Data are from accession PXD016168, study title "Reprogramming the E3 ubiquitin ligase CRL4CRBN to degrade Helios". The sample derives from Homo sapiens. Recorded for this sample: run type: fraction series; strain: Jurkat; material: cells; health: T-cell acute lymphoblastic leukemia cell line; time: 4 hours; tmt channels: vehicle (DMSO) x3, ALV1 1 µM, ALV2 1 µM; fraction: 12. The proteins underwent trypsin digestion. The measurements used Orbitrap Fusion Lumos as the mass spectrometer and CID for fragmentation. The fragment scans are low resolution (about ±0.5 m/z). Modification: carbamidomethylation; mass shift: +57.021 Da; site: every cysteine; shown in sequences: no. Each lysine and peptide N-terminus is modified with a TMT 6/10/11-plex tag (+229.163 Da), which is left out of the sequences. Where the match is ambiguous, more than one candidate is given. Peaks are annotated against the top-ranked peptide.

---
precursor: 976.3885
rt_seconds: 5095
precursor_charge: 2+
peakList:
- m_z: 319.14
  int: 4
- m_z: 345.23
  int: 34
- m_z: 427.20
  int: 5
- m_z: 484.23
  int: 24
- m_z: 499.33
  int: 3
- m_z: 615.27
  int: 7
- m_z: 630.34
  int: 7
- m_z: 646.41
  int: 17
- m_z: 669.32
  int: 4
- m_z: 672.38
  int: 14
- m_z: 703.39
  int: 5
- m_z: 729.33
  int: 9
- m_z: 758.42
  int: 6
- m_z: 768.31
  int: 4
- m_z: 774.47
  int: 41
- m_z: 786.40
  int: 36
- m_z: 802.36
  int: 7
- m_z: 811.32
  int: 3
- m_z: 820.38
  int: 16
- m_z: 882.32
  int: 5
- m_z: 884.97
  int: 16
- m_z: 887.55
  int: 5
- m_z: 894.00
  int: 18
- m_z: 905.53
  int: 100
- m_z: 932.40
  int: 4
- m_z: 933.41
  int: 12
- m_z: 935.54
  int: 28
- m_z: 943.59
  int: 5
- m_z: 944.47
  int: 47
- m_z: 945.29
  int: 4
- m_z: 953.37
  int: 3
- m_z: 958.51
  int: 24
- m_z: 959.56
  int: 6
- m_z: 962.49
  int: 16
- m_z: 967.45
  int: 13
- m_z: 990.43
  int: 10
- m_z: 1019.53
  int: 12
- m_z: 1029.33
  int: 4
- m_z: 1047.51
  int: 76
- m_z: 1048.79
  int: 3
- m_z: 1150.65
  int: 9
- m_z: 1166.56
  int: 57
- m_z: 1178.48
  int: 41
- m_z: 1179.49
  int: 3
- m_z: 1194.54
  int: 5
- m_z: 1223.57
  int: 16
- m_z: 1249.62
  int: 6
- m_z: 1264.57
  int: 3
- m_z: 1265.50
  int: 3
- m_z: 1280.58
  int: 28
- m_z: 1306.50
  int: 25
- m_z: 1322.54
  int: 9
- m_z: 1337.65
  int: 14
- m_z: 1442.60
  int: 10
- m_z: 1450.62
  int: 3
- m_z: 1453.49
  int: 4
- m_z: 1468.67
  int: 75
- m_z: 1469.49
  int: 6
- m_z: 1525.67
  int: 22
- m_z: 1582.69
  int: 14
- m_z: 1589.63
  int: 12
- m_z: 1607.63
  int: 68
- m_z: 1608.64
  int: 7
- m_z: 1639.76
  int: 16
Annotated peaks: 1468.67 [b14] | 1607.63 [y18] | 1166.56 [b10] | 786.40 [y9] | 345.23 [b1] | 1280.58 [b12] | 484.23 [y5] | 1525.67 [b15] | 1639.76 [b17] | 1223.57 [b11] | 1582.69 [b16] | 1337.65 [b13] | 672.38 [y7] | 967.45 [parent-H2O^2] | 1589.63 [y18-H2O] | 1322.54 [y15] | 729.33 [y8] | 630.34 [b4] | 615.27 [y6] | 1608.64 [y18+i] | 758.42 [b6] | 1469.49 [b14+i] | 1194.54 [y13] | 427.20 [y4] | 1453.49 [y16] | 669.32 [b5-H2O] | 768.31 [y9-H2O] | 1450.62 [b14-H2O] | 499.33 [b3]
Best match: DPGMGAM(+31.99)GGMGGGMGGGM(+15.99)F
Assignment confidence: 0.80
Alternative assignments: DPGMGAMGGM(+31.99)GGGMGGGM(+15.99)F (0.05)
Same sequence; the site is what is uncertain.
Precursor neutral mass: 1950.762 Da